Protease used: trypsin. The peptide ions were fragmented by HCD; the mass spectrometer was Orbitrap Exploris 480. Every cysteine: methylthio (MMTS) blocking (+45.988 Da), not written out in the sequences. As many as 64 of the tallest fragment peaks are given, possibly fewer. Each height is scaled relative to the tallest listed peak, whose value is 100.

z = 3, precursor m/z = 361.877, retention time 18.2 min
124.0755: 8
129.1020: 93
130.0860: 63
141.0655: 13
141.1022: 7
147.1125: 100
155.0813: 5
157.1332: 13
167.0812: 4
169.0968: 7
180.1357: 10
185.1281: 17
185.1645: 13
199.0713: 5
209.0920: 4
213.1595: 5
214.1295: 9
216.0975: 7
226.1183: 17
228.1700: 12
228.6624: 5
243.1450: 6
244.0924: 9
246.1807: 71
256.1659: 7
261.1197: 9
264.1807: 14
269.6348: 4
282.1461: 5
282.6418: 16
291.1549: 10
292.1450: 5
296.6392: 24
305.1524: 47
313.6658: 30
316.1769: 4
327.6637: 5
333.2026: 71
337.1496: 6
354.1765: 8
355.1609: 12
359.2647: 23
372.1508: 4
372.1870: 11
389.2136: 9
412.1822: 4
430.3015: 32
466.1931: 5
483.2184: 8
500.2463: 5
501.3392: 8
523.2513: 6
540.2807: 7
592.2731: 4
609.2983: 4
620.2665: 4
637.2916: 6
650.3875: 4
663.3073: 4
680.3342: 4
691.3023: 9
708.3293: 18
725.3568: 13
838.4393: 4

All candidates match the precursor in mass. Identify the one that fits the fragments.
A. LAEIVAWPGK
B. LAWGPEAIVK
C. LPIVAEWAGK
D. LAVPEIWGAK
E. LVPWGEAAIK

B

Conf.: probable
Identified fragments: 147.1125 [y1 +K], 246.1807 [y2 +V], 359.2647 [y3 +I], 180.1357 [y3^2], 430.3015 [y4 +A], 185.1281 [b2 +LA], 725.3568 [b7], 838.4393 [b8 +I], 129.1020 [y1-H2O], 130.0860 [y1-NH3], 228.1700 [y2-H2O], 157.1332 [a2], 355.1609 [int(GPEA)]